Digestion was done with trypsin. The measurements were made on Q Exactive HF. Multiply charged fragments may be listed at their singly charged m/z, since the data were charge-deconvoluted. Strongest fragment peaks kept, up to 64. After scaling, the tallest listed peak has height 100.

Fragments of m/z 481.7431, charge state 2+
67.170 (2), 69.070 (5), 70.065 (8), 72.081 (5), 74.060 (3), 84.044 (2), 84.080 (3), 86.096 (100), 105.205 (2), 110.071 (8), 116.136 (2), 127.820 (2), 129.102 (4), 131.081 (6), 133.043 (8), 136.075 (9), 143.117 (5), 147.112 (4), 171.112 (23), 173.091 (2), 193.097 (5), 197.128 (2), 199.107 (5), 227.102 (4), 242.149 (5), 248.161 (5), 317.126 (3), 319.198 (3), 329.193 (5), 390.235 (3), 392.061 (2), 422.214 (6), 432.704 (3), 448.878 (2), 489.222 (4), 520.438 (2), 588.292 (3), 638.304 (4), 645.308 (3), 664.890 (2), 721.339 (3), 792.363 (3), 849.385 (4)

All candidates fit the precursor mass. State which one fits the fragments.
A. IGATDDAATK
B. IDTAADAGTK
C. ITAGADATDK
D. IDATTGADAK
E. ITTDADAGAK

Option A. Ion matches (b and y): 9 for A, 3 for B, 2 for C, 2 for D and 2 for E.

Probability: 99%
Interpreted peaks: T immonium (74.06) | K-NH3 immonium (84.08) | L/I immonium (86.10) | y1-H2O (129.10) | a2 (143.12) | y1 (147.11) | b2 (171.11) | int. AT (173.09) | b3 (242.15) | y2 (248.16) | y3 (319.20) | y4 (390.24) | y7 (721.34) | y8 (792.36) | y9 (849.39)